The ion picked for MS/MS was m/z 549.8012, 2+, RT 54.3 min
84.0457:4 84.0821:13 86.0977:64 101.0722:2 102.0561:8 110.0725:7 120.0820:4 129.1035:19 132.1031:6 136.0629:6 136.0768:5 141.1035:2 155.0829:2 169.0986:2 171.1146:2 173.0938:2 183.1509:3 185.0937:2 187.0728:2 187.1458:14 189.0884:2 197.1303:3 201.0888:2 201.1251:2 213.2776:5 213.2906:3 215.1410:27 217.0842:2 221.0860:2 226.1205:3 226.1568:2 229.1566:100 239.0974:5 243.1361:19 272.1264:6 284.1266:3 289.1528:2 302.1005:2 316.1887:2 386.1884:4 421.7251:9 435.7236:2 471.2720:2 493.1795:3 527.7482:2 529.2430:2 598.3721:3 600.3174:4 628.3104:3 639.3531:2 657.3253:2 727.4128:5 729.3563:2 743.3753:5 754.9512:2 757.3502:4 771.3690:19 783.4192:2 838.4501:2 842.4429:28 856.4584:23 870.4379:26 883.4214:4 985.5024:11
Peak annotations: 84.0457 is imm E-H2O; 86.0977 is imm L/I; 102.0561 is imm E; 132.1031 is y1; 197.1303 is int(VP); 215.1410 is a2; 229.1566 is y2; 243.1361 is b2; 386.1884 is b6²⁺; 435.7236 is b7²⁺; 529.2430 is int(EERN); 598.3721 is y5; 657.3253 is b5; 727.4128 is y6; 743.3753 is a6; 771.3690 is b6; 838.4501 is y7-H2O; 842.4429 is a7; 856.4584 is y7; 870.4379 is b7; 985.5024 is y8
Peptide call: IEEERNVPL [confident]
Mods: none | Formula: C47H79N13O17 | Explained intensity: 68% | Cleavages seen: 8 of 8 | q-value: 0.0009 | Protein's organism: Homo sapiens | Observed mass: 1097.588 Da | Order not shown by the fragments: none

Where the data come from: The sample material stems from Homo sapiens. HLA-I complexes immunoprecipitated with cross-linked W6/32 antibody from 10^8 cells, C18 desalting, iRT spike-in; Easy-nLC 1200 with 450 mm C18 column, 120 min gradient, Q Exactive HF-X, DDA Top20 and DIA. Recorded for this sample: strain: HAP1; material: cultured cells; extract: HLA class I immunopeptides (W6/32 immunoprecipitation). The analysis was done without digesting the sample with a protease. The spectra were recorded with HCD fragmentation.